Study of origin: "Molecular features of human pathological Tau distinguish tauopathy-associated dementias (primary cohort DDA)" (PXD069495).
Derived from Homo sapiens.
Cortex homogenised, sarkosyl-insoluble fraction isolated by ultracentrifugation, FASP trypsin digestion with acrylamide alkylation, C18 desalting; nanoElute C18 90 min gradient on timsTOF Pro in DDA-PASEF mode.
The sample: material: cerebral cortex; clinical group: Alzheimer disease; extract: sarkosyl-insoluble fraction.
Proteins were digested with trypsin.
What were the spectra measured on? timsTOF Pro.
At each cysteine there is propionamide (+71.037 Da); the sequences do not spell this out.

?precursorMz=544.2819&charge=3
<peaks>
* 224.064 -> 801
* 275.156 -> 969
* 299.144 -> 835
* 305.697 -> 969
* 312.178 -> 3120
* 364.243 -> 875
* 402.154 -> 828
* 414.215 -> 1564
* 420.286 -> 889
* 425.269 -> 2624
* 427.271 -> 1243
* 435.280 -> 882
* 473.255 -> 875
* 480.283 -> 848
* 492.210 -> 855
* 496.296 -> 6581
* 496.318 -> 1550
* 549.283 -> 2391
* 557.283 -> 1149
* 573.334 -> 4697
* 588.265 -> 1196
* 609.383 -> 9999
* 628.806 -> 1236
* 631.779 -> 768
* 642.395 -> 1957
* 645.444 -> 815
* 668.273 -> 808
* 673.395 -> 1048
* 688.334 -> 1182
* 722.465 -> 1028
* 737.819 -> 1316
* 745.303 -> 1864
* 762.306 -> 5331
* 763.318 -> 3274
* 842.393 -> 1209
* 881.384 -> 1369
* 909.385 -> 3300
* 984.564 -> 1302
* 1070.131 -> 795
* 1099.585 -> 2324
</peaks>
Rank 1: CPFIDDFILALHR - almost certain
PTMs: only the fixed ones
Chemical formula: C76H115N19O19S
Theoretical neutral mass: 1629.8337 Da
Precursor mass error: -6.0 ppm
Explained intensity: 51%
Protein: Calcium/calmodulin-dependent protein kinase kinase 1 (CAMKK1, Q8N5S9)
Order not shown by the fragments: C1-I4, H12-R13
Marked peaks:
mz,ion
312.178,y2+
425.269,y3+
496.296,y4+
609.383,y5+
722.465,y6+
435.280,y7++
984.564,y8+
1099.585,y9+
762.306,b6+
909.385,b7+
881.384,a7+
588.265,internal PFIDD